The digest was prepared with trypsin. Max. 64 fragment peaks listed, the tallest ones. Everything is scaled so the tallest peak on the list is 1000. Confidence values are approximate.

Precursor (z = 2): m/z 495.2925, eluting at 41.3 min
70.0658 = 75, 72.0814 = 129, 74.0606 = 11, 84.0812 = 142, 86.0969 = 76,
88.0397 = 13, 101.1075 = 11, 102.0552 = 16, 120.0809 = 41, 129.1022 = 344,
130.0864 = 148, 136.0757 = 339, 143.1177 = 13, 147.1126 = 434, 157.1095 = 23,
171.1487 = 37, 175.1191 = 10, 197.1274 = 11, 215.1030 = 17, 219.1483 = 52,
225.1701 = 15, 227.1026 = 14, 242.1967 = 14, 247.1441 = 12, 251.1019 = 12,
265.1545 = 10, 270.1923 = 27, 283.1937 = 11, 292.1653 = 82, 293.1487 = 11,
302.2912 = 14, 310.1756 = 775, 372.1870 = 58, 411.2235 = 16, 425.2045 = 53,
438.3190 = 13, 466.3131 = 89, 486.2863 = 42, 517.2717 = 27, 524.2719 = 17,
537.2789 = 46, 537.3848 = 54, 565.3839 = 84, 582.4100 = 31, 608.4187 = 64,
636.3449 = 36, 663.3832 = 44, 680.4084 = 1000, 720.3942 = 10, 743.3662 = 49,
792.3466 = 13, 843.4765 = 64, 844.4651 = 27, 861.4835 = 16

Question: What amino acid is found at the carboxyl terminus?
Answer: Lysine (K)

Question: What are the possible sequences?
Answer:
1. RLPVVDYK (0.98)

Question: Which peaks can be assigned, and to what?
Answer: Imm-P 70.0658; Imm-V 72.0814; Imm-K-NH3 84.0812; Imm-L/I 86.0969; Imm-D 88.0397; Imm-K 101.1075; y1-H2O 129.1022; y1-NH3 130.0864; Imm-Y 136.0757; y1 147.1126; int(PV) 197.1274; int(VD) 215.1030; a2 242.1967; b2 270.1923; b5++ 283.1937; y2-H2O 292.1653; y2-NH3 293.1487; y2 310.1756; int(PVVD) 411.2235; y3 425.2045; a4 438.3190; b4 466.3131; precursor-H2O++ 486.2863; y4 524.2719; a5 537.3848; b5 565.3839; b6-NH3 663.3832; b6 680.4084; y6 720.3942; b7 843.4765

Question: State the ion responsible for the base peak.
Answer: m/z 680.4084 represents b6, namely the first 6 residues (RLPVVD), charge 1+.